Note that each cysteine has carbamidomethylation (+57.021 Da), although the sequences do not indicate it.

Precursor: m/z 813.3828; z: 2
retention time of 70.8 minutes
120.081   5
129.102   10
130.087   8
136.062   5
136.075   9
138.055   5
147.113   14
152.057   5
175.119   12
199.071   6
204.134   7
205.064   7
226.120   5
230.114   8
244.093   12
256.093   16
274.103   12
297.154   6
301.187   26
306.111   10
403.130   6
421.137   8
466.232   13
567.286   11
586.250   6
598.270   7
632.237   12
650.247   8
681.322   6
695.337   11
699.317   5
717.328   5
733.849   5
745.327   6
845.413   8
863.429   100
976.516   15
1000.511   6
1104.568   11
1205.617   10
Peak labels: 147.113 [y_1 +K] | 466.232 [y_4 +SMT] | 567.286 [y_5 +T] | 695.337 [y_7 +GA] | 863.429 [y_9 +PA] | 976.516 [y_10 +I] | 1104.568 [y_12 +GA] | 1205.617 [y_13 +T] | 274.103 [b_3 +DTG] | 421.137 [b_4 +M[Oxidation]] | 650.247 [b_7 +TGA] | 129.102 [y_1-H2O] | 130.087 [y_1-NH3] | 845.413 [y_9-H2O] | 199.071 [b_2-H2O] | 256.093 [b_3-H2O] | 403.130 [b_4-H2O] | 586.250 [b_7-CH4SO] | 632.237 [b_7-H2O] | 205.064 [GM[Oxidation] internal] | 226.120 [PAG internal] | 230.114 [TGA internal] | 297.154 [PAGA internal] | 306.111 [TGM[Oxidation] internal]
Sequence: DTGM[Oxidation]TGAIPAGATSMTK (99%)
Modifications: oxidation on M4 | Molecular formula: C65H112N18O26S2 | Monoisotopic mass: 1624.7437 Da | Matched intensity: 72% | Organism: Caenorhabditis elegans | Residues the ladder does not order: D1-G3, G6-A7, P9-A10, G11-A12, S14-T16

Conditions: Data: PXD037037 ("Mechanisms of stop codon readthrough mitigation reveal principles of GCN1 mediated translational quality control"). The study's record names Caenorhabditis elegans and Homo sapiens. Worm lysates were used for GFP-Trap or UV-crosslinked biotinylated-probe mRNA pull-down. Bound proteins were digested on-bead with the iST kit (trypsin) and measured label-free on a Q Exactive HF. The protease used was trypsin. Recorded with HCD fragmentation (instrument: Q Exactive HF).